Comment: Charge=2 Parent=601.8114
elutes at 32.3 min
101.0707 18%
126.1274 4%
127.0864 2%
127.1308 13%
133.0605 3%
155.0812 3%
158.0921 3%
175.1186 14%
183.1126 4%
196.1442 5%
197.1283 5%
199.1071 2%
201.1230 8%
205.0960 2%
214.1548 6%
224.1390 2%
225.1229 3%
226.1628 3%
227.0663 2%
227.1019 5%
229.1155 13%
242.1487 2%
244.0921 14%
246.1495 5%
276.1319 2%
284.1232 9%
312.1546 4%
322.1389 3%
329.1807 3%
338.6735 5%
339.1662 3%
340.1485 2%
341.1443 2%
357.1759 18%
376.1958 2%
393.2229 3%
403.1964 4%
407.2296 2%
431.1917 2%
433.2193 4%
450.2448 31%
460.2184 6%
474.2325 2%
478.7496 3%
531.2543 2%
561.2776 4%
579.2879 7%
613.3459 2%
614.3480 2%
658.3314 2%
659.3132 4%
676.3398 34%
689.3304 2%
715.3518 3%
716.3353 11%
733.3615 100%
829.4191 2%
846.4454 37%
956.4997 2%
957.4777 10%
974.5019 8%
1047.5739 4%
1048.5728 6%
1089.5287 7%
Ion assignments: 733.3615: y7, 846.4454: y8, 676.3398: y6, 450.2448: y4, 357.1759: b3, 101.0707: imm. Q, 175.1186: y1, 244.0921: int. DQ, 229.1155: b2, 716.3353: y7-NH3, 284.1232: int. GPE, 974.5019: y9, 201.1230: a2, 579.2879: y5, 1089.5287: y10, 214.1548: int. QL-CO, 227.1019: int. PE, 338.6735: y6++, 561.2776: y5-H2O, 659.3132: y6-NH3, 433.2193: y4-NH3, 715.3518: y7-H2O, 478.7496: y9-H2O++, 155.0812: int. GP, 329.1807: a3, 393.2229: y3, 158.0921: y1-NH3, 339.1662: b3-H2O, 341.1443: int. GPEG, 127.0864: int. GP-CO, 340.1485: b3-NH3, 431.1917: int. PEGF, 199.1071: int. PE-CO, 242.1487: int. QL, 376.1958: y3-NH3, 956.4997: y9-H2O, 205.0960: int. GF, 658.3314: y6-H2O, 829.4191: y8-NH3, 276.1319: int. GFA
Interpretation: LDQLGPEGFAR (prob. 99%)
Error: -0.7 ppm
Cleavages seen: 9 of 10
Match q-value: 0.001
Organism: Actinosynnema pretiosum
Neutral mass: 1201.608 Da
Order not shown by the fragments: F9-A10

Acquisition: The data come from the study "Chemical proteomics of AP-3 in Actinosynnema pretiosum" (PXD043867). This sample is of Actinosynnema pretiosum origin. Sample conditions: strain: ATCC 31280; material: mycelium cell lysate; genotype: wild type; extract: photoaffinity probe pull-down, streptavidin enrichment; tmt mix: dead-YNE control probe (126) and QG-YNE AP-3 probe (127). The peptides result from digestion with trypsin. Mass spectrometer: Orbitrap Fusion Lumos. Fragmentation method: HCD.